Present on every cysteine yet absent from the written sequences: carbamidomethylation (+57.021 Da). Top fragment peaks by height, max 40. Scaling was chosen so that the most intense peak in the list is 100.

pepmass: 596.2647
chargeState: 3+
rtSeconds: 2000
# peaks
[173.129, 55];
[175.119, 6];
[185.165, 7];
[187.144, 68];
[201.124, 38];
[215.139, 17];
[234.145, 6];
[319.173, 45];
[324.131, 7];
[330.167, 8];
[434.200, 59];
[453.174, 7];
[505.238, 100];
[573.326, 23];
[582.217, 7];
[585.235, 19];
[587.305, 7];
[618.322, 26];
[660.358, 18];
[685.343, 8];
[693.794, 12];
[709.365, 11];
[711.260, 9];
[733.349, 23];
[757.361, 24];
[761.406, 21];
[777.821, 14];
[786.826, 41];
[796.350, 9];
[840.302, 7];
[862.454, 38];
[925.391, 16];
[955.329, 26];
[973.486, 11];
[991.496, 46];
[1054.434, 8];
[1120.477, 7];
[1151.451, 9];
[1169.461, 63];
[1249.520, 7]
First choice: TLGEHEEEEDLADSGR [very high]
Formula: C71H111N21O33
Bonds covered: 12 of 15
Marked peaks: 175.119 y1, 187.144 a2, 215.139 b2, 319.173 y3, 324.131 int(GEH), 434.200 y4, 453.174 int(GEHE), 505.238 y5, 585.235 b10++, 618.322 y6, 693.794 y12++, 733.349 y7, 777.821 y14-H2O++, 786.826 y14++, 796.350 b7, 925.391 b8, 1054.434 b9, 1120.477 y10, 1151.451 b10-H2O, 1169.461 b10, 1249.520 y11
Likely also present: SLETTSPEISK (2+), giving 201.124 b2, 234.145 y2, 330.167 b3, 573.326 y5, 660.358 y6, 761.406 y7, 862.454 y8, 991.496 y9

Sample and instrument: Organism: Cricetulus griseus. A non-antibody-producing CHO-K1GS cell line was grown in shake flasks to compare the proteome of exponential and stationary growth phases. Cells were harvested at 96 h (exponential, n = 4 flasks) and at 168 h (stationary, n = 4 flasks) after seeding. Sample conditions: strain: CHO-K1GS (non-antibody producing); material: cell pellet; medium: CD FortiCHO with 4 mM L-glutamine; treatment: cycloheximide before harvest; dose: 100 µg/ml for 5 min; time: 96 h (exponential phase). The peptides result from digestion with trypsin. Note that the data were acquired on Orbitrap Eclipse with HCD fragmentation.